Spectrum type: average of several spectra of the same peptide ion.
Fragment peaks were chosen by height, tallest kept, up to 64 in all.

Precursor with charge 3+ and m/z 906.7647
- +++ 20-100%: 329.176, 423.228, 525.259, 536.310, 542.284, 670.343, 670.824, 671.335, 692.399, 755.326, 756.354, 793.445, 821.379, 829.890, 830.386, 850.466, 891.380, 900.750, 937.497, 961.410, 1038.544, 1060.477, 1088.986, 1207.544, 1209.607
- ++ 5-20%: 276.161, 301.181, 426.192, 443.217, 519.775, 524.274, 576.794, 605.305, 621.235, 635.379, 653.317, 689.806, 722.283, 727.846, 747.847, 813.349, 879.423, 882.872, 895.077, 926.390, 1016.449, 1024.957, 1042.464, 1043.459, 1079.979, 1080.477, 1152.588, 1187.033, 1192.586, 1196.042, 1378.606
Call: GTAVNVQC(+57.02)MVFGNMGNTSGTGVLFTR
Match confidence: 0.99
PTMs: carbamidomethylation on C8
Molecular formula: C114H184N34O37S3
Explained intensity: 91%
Peaks accounted for: y9+ at 937.497; y8+ at 850.466; y23+++ at 830.386; b6+ at 542.284; y6+ at 692.399; y4+ at 536.310; b10+ at 1060.477; y16++ at 829.890; y10+ at 1038.544; b7+ at 670.343; y12+ at 1209.607; y15++ at 756.354; y3+ at 423.228; b6-NH3+ at 525.259; precursor-H2O+++ at 900.750; y13++ isotope at 671.335; y7+ at 793.445; b9+ at 961.410; y16-NH3++ at 821.379; y20++ at 1088.986; b11+ at 1207.544; b4+ at 329.176; y13++ at 670.824; y11+ at 1152.588; b5+ at 443.217; y20-NH3++ at 1080.477; b10-NH3+ at 1043.459; b7-NH3+ at 653.317; y5+ at 635.379; y15-NH3++ at 747.847; y19++ at 1024.957; b5-NH3+ at 426.192; y17++ at 879.423; y12++ at 605.305; y2+ at 276.161; a4+ at 301.181; y19-NH3++ at 1016.449; b6-H2O+ at 524.274; b10-H2O+ at 1042.464; y10++ at 519.775; y20-H2O++ at 1079.979; b8-NH3+ at 813.349; y22-NH3++ at 1187.033; y14++ at 727.846; y11++ at 576.794; y12-NH3+ at 1192.586; b13+ at 1378.606

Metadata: The sample derives from Zea mays. Fragmentation method: CID.